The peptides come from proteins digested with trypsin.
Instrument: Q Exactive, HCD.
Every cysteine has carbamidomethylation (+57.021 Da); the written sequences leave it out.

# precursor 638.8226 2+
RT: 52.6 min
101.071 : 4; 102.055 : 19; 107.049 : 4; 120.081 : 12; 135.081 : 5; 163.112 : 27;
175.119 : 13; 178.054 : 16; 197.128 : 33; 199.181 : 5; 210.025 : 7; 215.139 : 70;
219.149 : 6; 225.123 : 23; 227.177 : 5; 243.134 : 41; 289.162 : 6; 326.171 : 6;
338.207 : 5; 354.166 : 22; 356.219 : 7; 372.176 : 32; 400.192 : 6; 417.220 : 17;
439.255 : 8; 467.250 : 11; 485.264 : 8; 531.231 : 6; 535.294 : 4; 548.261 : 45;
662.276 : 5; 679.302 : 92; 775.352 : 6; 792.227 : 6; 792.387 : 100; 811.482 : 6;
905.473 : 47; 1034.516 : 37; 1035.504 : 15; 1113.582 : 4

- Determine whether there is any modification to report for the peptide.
  The answer is no.

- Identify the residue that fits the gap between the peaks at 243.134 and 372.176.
  Spacing 129.042 -> glutamate (E), residue mass 129.043.

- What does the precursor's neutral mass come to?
  Evaluating 2 × (m/z − 1.00728) gives 1275.631 Da.

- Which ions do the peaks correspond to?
  * 101.07 = immonium Q
* 102.06 = a1
* 175.12 = y1
* 199.18 = int IL-CO
* 215.14 = a2
* 225.12 = b2-H2O
* 227.18 = int IL
* 243.13 = b2
* 289.16 = y2
* 338.21 = int LEI-H2O
* 354.17 = b3-H2O
* 356.22 = int LEI
* 372.18 = b3
* 400.19 = y3-NH3
* 417.22 = y3
* 467.25 = b4-H2O
* 485.26 = b4
* 531.23 = y4-NH3
* 548.26 = y4
* 662.28 = y5-NH3
* 679.30 = y5
* 775.35 = y6-NH3
* 792.39 = y6
* 905.47 = y7
* 1034.52 = y8

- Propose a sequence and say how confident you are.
  ELEILMMQNR
Assignment confidence: very strong
Next best: -

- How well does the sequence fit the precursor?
  theoretical_mz=638.8230; error=-0.7 ppm.